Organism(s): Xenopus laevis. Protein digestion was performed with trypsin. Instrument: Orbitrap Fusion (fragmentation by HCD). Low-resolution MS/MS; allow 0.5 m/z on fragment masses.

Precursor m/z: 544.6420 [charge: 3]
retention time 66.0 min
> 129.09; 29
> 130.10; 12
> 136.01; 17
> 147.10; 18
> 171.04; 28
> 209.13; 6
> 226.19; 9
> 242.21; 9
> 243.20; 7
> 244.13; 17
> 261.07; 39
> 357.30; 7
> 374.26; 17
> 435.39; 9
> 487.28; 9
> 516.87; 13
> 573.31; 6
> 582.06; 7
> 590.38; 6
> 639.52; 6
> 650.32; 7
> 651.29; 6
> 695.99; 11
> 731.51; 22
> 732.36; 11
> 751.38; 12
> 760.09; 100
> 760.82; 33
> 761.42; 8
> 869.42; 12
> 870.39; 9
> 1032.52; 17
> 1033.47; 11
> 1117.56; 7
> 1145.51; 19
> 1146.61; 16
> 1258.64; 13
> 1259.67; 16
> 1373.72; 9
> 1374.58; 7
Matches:
* IGALDREVQYLLNK (very strong)
Mods: none
Molecular formula: C73H122N20O22
Monoisotopic mass: 1630.9043 Da
Precursor mass error: -0.1 ppm
Bond coverage: 10 of 13
Fragment matches:
  129.09 y1-H2O
  136.01 Imm-Y
  147.10 y1
  171.04 b2
  242.21 b3
  244.13 y2-NH3 or y4++
  261.07 y2
  357.30 y3-NH3
  374.26 y3
  487.28 y4
  582.06 y9++
  639.52 y10++
  650.32 y5
  695.99 y11++
  731.51 y12++
  751.38 y13-NH3++ or y13-H2O++
  760.09 y13++
  761.42 y6-NH3
  1117.56 a10
  1145.51 b10
  1146.61 b10 isotope
  1258.64 b11
  1259.67 y10-H2O
  1373.72 y11-NH3
  1374.58 y11-NH3 isotope